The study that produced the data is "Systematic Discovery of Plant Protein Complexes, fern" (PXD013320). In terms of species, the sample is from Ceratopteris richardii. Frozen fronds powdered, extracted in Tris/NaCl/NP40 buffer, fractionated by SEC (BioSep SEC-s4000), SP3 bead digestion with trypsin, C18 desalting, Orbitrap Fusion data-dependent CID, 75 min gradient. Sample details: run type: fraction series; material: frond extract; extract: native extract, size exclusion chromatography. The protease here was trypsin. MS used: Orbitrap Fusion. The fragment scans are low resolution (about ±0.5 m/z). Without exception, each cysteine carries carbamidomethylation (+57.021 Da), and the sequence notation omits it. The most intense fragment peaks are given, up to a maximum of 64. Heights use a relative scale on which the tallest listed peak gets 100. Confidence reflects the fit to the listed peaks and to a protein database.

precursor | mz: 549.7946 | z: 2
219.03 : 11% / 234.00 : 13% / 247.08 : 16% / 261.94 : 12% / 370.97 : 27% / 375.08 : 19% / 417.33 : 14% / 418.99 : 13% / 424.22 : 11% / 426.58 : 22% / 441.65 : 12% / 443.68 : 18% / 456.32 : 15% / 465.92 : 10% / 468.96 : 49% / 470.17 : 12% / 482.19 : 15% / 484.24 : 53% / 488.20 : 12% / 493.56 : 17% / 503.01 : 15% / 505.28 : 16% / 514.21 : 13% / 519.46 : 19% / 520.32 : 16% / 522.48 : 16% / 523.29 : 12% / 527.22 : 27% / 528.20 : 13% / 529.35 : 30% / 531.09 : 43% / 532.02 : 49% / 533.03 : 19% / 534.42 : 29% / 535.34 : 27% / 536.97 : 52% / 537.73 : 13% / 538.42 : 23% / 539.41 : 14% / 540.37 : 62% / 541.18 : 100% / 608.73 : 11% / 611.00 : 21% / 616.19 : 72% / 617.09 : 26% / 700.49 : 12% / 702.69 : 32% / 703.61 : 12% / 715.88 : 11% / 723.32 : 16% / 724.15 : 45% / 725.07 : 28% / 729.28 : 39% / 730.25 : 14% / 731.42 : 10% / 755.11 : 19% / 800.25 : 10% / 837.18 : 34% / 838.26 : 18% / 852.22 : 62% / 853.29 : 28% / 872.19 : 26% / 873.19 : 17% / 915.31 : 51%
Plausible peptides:
  VFQIEYATK	0.95
PTMs: none
Calculated monoisotopic mass: 1097.5757 Da
Intensity explained: 20%
Protein: Proteasome subunit alpha type (KP509_09G057400, A0A8T2U885)
Protein positions: 21-29
Residues the ladder does not order: V1-F2, Y6-K9
Interpreted peaks: 852.22 is y7 | 540.37 is prec-H2O++ | 724.15 is y6 | 853.29 is y7 isotope | 426.58 is y7++ | 611.00 is y5 | 375.08 is b3 | 247.08 is b2 | 482.19 is y4 | 488.20 is b4 | 219.03 is a2